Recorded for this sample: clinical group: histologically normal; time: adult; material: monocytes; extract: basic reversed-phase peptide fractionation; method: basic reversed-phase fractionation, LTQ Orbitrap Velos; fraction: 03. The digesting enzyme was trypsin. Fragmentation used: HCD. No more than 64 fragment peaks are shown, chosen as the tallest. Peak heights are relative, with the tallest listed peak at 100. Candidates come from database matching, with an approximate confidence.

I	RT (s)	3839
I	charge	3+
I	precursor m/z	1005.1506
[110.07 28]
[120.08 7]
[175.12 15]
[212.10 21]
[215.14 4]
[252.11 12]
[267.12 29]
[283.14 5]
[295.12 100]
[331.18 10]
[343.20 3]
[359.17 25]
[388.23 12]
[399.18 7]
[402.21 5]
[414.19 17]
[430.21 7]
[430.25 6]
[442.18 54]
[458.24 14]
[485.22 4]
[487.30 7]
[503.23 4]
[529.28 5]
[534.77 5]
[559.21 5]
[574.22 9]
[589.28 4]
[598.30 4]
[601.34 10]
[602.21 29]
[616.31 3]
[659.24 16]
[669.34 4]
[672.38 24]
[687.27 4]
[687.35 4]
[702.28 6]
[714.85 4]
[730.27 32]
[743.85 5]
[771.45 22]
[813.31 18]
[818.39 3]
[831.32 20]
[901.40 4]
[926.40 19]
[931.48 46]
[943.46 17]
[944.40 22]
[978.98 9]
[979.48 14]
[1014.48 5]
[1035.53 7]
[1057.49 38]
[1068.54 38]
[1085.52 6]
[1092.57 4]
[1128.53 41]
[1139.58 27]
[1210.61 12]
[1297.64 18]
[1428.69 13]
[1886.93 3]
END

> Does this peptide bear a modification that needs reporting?
Modified: yes (carbamylation on the N-terminus, carbamidomethylation on C5 and carbamidomethylation on C21).

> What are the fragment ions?
y1 175.12, y3 388.23, y4 487.30, y5 601.34, y6 672.38, y7 771.45, y8 931.48, y9 1068.54, y9^2 534.77, y10 1139.58, y11 1210.61, y12 1297.64, y13 1428.69, y13^2 714.85, y17^2 943.46, y18^2 978.98, y19^2 1035.53, b3 295.12, b4 442.18, b5 602.21, b6 659.24, b7 730.27, b8 831.32, b9 944.40, b10 1057.49, b11 1128.53, b14^2 743.85, b8-H2O 813.31, b9-H2O 926.40, a3 267.12, a4 414.19, a5 574.22, a7 702.28, int(PN) 212.10, int(TL) 215.14, int(APN) 283.14, int(GATL) 343.20, int(PNF) 359.17, int(APNF) 430.21, int(PNFV) 458.24, int(PNFVM) 589.28, immonium H 110.07, immonium F 120.08, y18^2 13C 979.48

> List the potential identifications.
[+43.0058]-GGHFC[+57.0215]GATLIAPNFVMSAAHC[+57.0215]VANVNVR
Probability: 0.99

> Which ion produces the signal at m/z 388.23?
m/z 388.23 is labelled y3, which refers to the last 3 residues (NVR), charge 1+.